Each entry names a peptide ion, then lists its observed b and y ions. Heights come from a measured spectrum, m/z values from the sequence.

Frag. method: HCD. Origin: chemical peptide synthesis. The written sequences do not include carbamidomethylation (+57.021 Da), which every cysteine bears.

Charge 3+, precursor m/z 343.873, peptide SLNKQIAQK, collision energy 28
    147.1128 <100%> "y1"
    201.1234 <42%> "b2"
    230.1499 <12%> "y4²⁺"
    275.1714 <26%> "y2"
    315.1663 <6%> "b3"
    346.2085 <95%> "y3"
    358.2267 <24%> "y6²⁺"
    415.2481 <73%> "y7²⁺"
    443.2613 <14%> "b4"
    459.2926 <45%> "y4"
    471.7902 <14%> "y8²⁺"
    571.3198 <52%> "b5"
    587.3511 <40%> "y5"
    715.4461 <13%> "y6"
    829.4890 <8%> "y7"

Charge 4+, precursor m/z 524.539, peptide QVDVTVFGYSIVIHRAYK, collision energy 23
    147.1128 <6%> "y1"
    228.1343 <4%> "b2"
    394.2323 <3%> "y6²⁺"
    417.2399 <4%> "y10³⁺"
    436.2471 <3%> "y11³⁺"
    442.2296 <5%> "b4"
    443.7665 <5%> "y7²⁺"
    485.2699 <69%> "y12³⁺"
    500.3085 <5%> "y8²⁺"
    518.2927 <9%> "y13³⁺"
    543.2773 <28%> "b5"
    543.8246 <26%> "y9²⁺"
    623.3403 <6%> "y16³⁺"
    625.3562 <39%> "y10²⁺"
    642.3457 <22%> "b6"
    653.8669 <100%> "y11²⁺"
    656.3632 <4%> "y17³⁺"
    727.4012 <96%> "y12²⁺"
    776.9354 <10%> "y13²⁺"
    789.4141 <4%> "b7"
    827.4592 <4%> "y14²⁺"

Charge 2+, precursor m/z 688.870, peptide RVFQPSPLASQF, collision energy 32
    166.0863 <17%> "y1"
    256.1768 <5%> "b2"
    294.1448 <17%> "y2"
    358.1979 <17%> "b6²⁺"
    381.1768 <10%> "y3"
    403.2452 <16%> "b3"
    406.7243 <16%> "b7²⁺"
    452.2140 <3%> "y4"
    463.2664 <17%> "b8²⁺"
    498.7849 <14%> "b9²⁺"
    531.3038 <79%> "b4"
    542.3009 <6%> "b10²⁺"
    606.3302 <1%> "b11²⁺"
    628.3566 <4%> "b5"
    662.3508 <16%> "y6"
    715.3886 <100%> "b6"
    749.3828 <2%> "y7"
    812.4413 <3%> "b7"
    846.4356 <7%> "y8"
    925.5254 <74%> "b8"
    996.5625 <80%> "b9"
    1083.5946 <34%> "b10"
    1211.6531 <5%> "b11"

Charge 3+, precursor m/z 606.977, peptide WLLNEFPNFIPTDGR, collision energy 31
    175.1190 <21%> "y1"
    232.1404 <79%> "y2"
    300.1707 <12%> "b2"
    545.2678 <100%> "y5"
    656.3402 <12%> "b5"
    658.3519 <12%> "y6"
    803.4086 <23%> "b6"
    1014.5043 <20%> "b8"
    1016.5160 <10%> "y9"
    1161.5728 <14%> "b9"

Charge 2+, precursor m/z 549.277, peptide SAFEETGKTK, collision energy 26
    147.1128 <40%> "y1"
    159.0764 <26%> "b2"
    248.1605 <12%> "y2"
    306.1448 <16%> "b3"
    433.2769 <8%> "y4"
    435.1874 <7%> "b4"
    470.2427 <100%> "y8²⁺"
    505.7613 <21%> "y9²⁺"
    534.3246 <21%> "y5"
    663.3672 <50%> "y6"
    792.4098 <53%> "y7"
    939.4782 <41%> "y8"

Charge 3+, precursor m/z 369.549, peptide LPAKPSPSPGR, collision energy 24
    165.1002 <3%> "y3²⁺"
    175.1190 <2%> "y1"
    211.1441 <3%> "b2"
    232.1404 <2%> "y2"
    257.1426 <6%> "y5²⁺"
    282.1812 <1%> "b3"
    297.6841 <1%> "b6²⁺"
    329.1932 <15%> "y3"
    346.2105 <1%> "b7²⁺"
    349.1850 <6%> "y7²⁺"
    389.7265 <4%> "b8²⁺"
    413.2325 <8%> "y8²⁺"
    416.2252 <5%> "y4"
    448.7511 <13%> "y9²⁺"
    497.2774 <100%> "y10²⁺"
    513.2780 <4%> "y5"
    594.3610 <1%> "b6"
    600.3100 <1%> "y6"
    697.3628 <29%> "y7"
    825.4577 <1%> "y8"

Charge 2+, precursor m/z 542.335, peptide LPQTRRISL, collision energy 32
    132.1019 <2%> "y1"
    211.1441 <2%> "b2"
    219.1339 <2%> "y2"
    376.7299 <5%> "b6²⁺"
    433.2720 <1%> "b7²⁺"
    476.7880 <8%> "b8²⁺"
    485.7932 <100%> "y8²⁺"
    488.3191 <2%> "y4"
    596.3515 <1%> "b5"
    873.5265 <1%> "y7"
    970.5792 <1%> "y8"

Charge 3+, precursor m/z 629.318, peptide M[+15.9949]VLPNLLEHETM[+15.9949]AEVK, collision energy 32
    147.1128 <30%> "y1"
    246.1812 <37%> "y2"
    247.1111 <75%> "b2"
    297.1518 <2%> "y5²⁺"
    360.1952 <60%> "b3"
    375.2238 <4%> "y3"
    446.2609 <5%> "y4"
    480.7264 <11%> "y8²⁺"
    545.2477 <3%> "y9²⁺"
    571.2908 <2%> "b5"
    593.2963 <4%> "y5"
    601.7897 <5%> "y10²⁺"
    658.3317 <7%> "y11²⁺"
    684.3749 <4%> "b6"
    694.3440 <10%> "y6"
    720.8467 <5%> "b12²⁺"
    756.3653 <2%> "b13²⁺"
    763.8796 <100%> "y13²⁺"
    820.4216 <41%> "y14²⁺"
    823.3866 <10%> "y7"
    869.9558 <4%> "y15²⁺"
    960.4455 <17%> "y8"
    1089.4882 <14%> "y9"
    1202.5721 <7%> "y10"
    1315.6562 <3%> "y11"
    1429.6991 <2%> "y12"

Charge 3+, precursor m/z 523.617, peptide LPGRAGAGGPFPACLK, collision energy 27
    147.1128 <2%> "y1"
    211.1441 <2%> "b2"
    260.1969 <1%> "y2"
    294.6623 <12%> "y5²⁺"
    312.1848 <1%> "b7²⁺"
    340.6956 <1%> "b8²⁺"
    368.1965 <1%> "y6²⁺"
    369.2063 <6%> "b9²⁺"
    416.7229 <15%> "y7²⁺"
    417.7327 <9%> "b10²⁺"
    420.2275 <3%> "y3"
    424.2667 <1%> "b4"
    445.2336 <2%> "y8²⁺"
    473.7444 <1%> "y9²⁺"
    491.2646 <8%> "y4"
    491.2669 <8%> "b11²⁺"
    539.7933 <1%> "b12²⁺"
    552.3253 <1%> "b6"
    573.2922 <1%> "y12²⁺"
    575.3118 <1%> "b13²⁺"
    588.3174 <62%> "y5"
    623.3624 <3%> "b7"
    651.3428 <1%> "y13²⁺"
    655.3271 <2%> "b14²⁺"
    679.8535 <27%> "y14²⁺"
    711.8692 <1%> "b15²⁺"
    728.3799 <100%> "y15²⁺"
    735.3858 <9%> "y6"
    737.4053 <27%> "b9"
    832.4386 <5%> "y7"
    889.4600 <1%> "y8"
    946.4815 <1%> "y9"
    981.5265 <4%> "b11"
    1145.5771 <1%> "y12"